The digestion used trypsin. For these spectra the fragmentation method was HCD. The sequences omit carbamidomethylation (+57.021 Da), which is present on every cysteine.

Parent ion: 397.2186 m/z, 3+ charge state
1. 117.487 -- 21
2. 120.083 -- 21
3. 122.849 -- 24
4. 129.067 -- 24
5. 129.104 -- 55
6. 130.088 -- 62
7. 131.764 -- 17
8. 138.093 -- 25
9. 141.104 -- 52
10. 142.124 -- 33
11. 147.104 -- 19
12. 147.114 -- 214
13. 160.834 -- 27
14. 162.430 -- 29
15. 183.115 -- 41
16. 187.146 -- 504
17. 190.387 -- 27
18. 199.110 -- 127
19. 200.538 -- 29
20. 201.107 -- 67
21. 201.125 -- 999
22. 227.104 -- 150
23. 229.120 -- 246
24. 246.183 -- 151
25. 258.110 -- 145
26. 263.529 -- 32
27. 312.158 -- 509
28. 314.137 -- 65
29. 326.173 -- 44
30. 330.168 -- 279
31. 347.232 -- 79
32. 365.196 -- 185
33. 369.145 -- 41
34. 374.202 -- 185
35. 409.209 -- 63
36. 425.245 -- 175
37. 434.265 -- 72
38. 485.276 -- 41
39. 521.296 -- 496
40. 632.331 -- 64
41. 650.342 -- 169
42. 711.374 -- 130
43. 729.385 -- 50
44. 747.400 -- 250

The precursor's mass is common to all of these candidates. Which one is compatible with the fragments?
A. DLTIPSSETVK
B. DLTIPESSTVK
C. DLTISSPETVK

B, namely DLTIPESSTVK. Matched b and y ions by option: 8 for A, 10 for B and 7 for C.

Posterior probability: 99%
Peak annotations: y1-18 = 129.104 | y1-17 = 130.088 | y1 = 147.114 | int. PE-28 = 199.110 | a2 = 201.125 | int. PE = 227.104 | b2 = 229.120 | y2 = 246.183 | b3-18 = 312.158 | int. PES = 314.137 | b3 = 330.168 | y3 = 347.232 | y7-18^2+ = 365.196 | y7^2+ = 374.202 | b4-18 = 425.245 | y4 = 434.265 | y5 = 521.296 | y6-18 = 632.331 | y6 = 650.342 | y7-18 = 729.385 | y7 = 747.400